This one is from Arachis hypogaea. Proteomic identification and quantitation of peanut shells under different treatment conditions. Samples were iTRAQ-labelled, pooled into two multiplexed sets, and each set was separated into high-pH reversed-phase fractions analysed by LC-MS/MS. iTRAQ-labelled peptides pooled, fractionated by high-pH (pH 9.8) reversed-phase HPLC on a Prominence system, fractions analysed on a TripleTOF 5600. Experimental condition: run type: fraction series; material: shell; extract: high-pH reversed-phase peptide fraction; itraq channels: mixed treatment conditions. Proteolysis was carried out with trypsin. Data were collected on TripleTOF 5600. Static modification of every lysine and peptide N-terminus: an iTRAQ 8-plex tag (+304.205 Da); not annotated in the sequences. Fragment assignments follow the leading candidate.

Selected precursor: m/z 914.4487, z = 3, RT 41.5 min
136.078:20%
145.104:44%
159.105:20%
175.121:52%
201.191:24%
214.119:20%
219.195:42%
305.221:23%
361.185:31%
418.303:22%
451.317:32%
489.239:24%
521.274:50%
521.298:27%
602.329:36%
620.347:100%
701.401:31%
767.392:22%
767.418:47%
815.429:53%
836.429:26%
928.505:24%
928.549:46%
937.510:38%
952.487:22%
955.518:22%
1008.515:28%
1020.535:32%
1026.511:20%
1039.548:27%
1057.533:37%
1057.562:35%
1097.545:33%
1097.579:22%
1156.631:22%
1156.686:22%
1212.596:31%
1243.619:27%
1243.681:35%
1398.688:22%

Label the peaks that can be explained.
m/z 175.121: y1 +R
m/z 361.185: y3 +GE
m/z 489.239: y4 +Q
m/z 602.329: y5 +L
m/z 701.401: y6 +V
m/z 815.429: y7 +N
m/z 928.505: y8 +I
m/z 1057.562: y9 +E
m/z 1156.631: y10 +V
m/z 1243.681: y11 +S
m/z 620.347: b3 +SEV
m/z 767.418: b4 +F
m/z 955.518: b6 +ST
m/z 1097.579: b8 +AA
m/z 1212.596: b9 +D
m/z 1039.548: y9-H2O
m/z 836.429: b5-H2O
m/z 937.510: b6-H2O
m/z 1008.515: b7-H2O
m/z 214.119: int(NV)

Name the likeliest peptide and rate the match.
SEVFSTAADGQTSVEINVLQGER
Match probability: 99%
Next best: -

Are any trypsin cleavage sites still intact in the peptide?
Missed sites: 0.

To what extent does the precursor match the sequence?
Referenced to the computed m/z of 914.4680, the error is -21.1 ppm.

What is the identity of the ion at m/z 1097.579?
What appears at m/z 1097.579 is b8, namely the first 8 residues (SEVFSTAA), charge 1+.